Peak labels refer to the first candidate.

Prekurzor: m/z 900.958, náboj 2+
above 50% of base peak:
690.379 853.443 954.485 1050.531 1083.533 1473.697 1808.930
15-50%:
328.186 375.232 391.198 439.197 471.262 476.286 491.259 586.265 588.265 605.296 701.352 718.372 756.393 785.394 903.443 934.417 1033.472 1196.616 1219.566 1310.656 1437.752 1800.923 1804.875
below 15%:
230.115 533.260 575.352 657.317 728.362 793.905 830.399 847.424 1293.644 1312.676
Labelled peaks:
328.19,b_3
375.23,y_3
391.20,int IYN
476.29,y_4
491.26,b_4
533.26,y_9-H2O²⁺
575.35,y_5
588.27,b_5-NH3
605.30,b_5
690.38,y_6
701.35,b_6-NH3
718.37,b_6
728.36,y_12-H2O²⁺
785.39,y_13-NH3²⁺
793.91,y_13²⁺
830.40,b_7-NH3
847.42,b_7
853.44,y_7
954.49,y_8
1083.53,y_9
1196.62,y_10
1293.64,y_11-NH3
1310.66,y_11
1473.70,y_12
Putative peptide: DVIYNLETYDVTTVR
Confidence: almost certain, 99%
Runners-up: none
Modified residues: none | Elemental formula: C80H125N19O28 | Monoisotopic mass: 1799.8941 Da | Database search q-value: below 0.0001 | Stretches of unproven order: D1-V2, T13-R15

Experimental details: Organism of origin: Flavobacterium johnsoniae. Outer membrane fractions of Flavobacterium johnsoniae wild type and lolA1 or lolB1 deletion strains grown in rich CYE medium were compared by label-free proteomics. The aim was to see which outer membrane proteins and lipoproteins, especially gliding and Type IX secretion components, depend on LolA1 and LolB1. Digestion was done with trypsin. Measured on timsTOF Pro.